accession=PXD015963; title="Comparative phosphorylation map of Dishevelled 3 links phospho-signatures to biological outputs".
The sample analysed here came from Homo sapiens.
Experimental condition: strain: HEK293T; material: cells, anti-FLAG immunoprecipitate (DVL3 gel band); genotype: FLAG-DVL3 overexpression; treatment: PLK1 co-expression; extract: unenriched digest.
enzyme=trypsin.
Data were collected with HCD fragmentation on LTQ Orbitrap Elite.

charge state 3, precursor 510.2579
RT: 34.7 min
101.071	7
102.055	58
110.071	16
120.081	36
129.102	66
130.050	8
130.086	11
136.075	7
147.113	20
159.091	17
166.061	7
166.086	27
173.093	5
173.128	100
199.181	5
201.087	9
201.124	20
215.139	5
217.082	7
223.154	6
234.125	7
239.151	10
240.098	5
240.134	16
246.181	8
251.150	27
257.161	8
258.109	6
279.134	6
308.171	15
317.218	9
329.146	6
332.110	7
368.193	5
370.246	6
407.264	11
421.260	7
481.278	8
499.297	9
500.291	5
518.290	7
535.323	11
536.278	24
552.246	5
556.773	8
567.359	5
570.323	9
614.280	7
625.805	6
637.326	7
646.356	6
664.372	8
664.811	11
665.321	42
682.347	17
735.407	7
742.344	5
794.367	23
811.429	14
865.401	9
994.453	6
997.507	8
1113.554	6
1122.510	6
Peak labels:
102.06	immonium E
665.32	b6
120.08	immonium F
251.15	b2
166.09	y1
536.28	b5
794.37	b7
682.35	b12^2
110.07	immonium H
308.17	b3
407.26	y3
535.32	y4
865.40	b8
664.37	y5
421.26	b4
101.07	immonium Q
518.29	y4-NH3
735.41	y6
370.25	internal QKL
994.45	b9
223.15	a2
646.36	y5-H2O
329.15	internal AEQ
625.81	b11^2
1122.51	b10
Candidate: LHGLDEEAEQKLF 99%
PTMs: none; Theoretical neutral mass: 1527.7569 Da; Precursor error: -3.3 ppm; Share of listed intensity explained: 45%; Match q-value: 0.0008; Source protein: DNA replication licensing factor MCM4 (MCM4, P33991); Specificity: one end was not made by the enzyme; Order not fixed by the main ion series: L1-H2